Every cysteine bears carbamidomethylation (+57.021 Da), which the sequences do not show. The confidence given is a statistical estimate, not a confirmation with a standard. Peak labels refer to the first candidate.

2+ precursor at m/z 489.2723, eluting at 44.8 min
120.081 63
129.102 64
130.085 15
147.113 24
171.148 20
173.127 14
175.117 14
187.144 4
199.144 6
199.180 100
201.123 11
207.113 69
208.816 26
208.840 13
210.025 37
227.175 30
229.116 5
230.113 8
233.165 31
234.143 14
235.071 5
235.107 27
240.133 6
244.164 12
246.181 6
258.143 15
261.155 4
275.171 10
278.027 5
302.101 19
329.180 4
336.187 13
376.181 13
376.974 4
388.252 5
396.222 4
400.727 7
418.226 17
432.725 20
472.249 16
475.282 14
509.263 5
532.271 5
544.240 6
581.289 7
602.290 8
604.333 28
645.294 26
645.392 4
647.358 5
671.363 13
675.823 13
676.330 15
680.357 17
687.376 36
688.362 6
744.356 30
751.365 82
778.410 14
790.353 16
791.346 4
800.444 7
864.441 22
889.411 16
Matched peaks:
147.113,y1 +K
275.171,y2 +Q
388.252,y3 +L
475.282,y4 +S
604.333,y5 +E
751.365,y6 +M[+15.9949]
376.181,y6(2+)
864.441,y7 +L
432.725,y7(2+)
227.175,b2 +LL
129.102,y1-H2O
130.085,y1-NH3
258.143,y2-NH3
800.444,y7-CH4SO
400.727,y7-CH4SO(2+)
199.180,a2
329.180,internal SLQ
Peptide matches:
1) LLM[+15.9949]ESLQK | almost certain
Modifications: oxidation on M3
Chemical formula: C42H76N10O14S
Error: +3.8 ppm
Matched intensity: 39%
Cleavages seen: 7 of 7
Protein's organism: Liquorilactobacillus hordei
Observed mass: 976.530 Da

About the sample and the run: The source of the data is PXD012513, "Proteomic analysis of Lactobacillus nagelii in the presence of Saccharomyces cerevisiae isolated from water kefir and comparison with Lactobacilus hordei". Conditions of this sample: organism: Liquorilactobacillus hordei; strain: TMW 1.1822; material: whole culture cells; treatment: none (single culture); time: 10 hour; medium: water kefir medium. Digested with trypsin. Mass spectrometer Q Exactive HF, fragmentation HCD.